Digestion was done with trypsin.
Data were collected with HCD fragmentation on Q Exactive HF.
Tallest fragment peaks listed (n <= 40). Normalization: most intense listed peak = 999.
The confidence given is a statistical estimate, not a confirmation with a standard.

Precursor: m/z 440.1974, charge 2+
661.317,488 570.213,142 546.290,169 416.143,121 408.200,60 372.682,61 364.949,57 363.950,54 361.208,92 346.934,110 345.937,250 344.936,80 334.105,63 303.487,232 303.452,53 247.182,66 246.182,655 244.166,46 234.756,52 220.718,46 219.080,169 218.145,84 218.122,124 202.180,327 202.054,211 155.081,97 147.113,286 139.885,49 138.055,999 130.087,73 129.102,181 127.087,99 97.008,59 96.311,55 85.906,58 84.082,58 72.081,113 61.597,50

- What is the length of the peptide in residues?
  Its length is 9 residues.

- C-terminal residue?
  Lysine (K).

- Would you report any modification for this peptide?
  Affirmative: oxidation on M2.

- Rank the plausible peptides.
  AM[Oxidation]DGGADVK
Confidence in the match: 99%
Lower-ranked matches: n/a

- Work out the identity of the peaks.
  72.081 → V immonium
84.082 → K-NH3 immonium
129.102 → y1-H2O
130.087 → y1-NH3
147.113 → y1
155.081 → b2-CH4SO
219.080 → b2
246.182 → y2
334.105 → b3
361.208 → y3
408.200 → prec-CH4SO^2
546.290 → y6
570.213 → b7-CH4SO
661.317 → y7

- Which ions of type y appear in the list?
  y1, y2, y3, y6 and y7.